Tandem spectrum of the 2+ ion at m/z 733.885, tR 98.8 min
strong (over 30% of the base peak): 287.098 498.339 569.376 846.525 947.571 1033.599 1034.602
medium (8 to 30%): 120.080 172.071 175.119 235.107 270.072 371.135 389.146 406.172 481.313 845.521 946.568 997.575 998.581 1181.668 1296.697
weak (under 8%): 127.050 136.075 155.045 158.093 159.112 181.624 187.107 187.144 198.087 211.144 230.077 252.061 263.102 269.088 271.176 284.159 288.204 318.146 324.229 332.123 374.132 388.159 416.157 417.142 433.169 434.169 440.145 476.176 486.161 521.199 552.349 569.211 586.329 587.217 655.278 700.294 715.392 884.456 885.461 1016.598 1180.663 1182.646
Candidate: GNDFSTLYAPLIR [99%]
Modified residues: none
Chemical formula: C67H103N17O20
Explained intensity: 52%
Cleavages seen: 9 of 12
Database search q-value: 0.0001
Observed mass: 1465.755 Da
Specificity: one end was not made by the enzyme
Order not fixed by the main ion series: G1-N2, L7-Y8, P10-L11
Matched peaks: 287.10: b3, 569.38: y5, 498.34: y4, 1033.60: y9, 845.52: y7, 946.57: y8, 172.07: b2, 175.12: y1, 120.08: imm. F, 235.11: FS internal, 481.31: y4-NH3, 270.07: b3-NH3, 406.17: a4, 230.08: ND internal, 269.09: b3-H2O, 211.14: PL internal, 155.05: b2-NH3, 263.10: DF internal, 271.18: y2-NH3, 417.14: b4-NH3, 552.35: y5-NH3, 434.17: b4, 136.08: imm. Y, 288.20: y2, 324.23: PLI internal, 521.20: b5, 1180.66: y10, 416.16: b4-H2O, 158.09: y1-NH3

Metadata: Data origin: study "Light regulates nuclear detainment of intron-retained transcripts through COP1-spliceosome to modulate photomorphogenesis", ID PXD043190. Species of origin: Arabidopsis thaliana. Peptides were produced with trypsin as the protease. Spectra were recorded on Orbitrap Fusion using HCD fragmentation.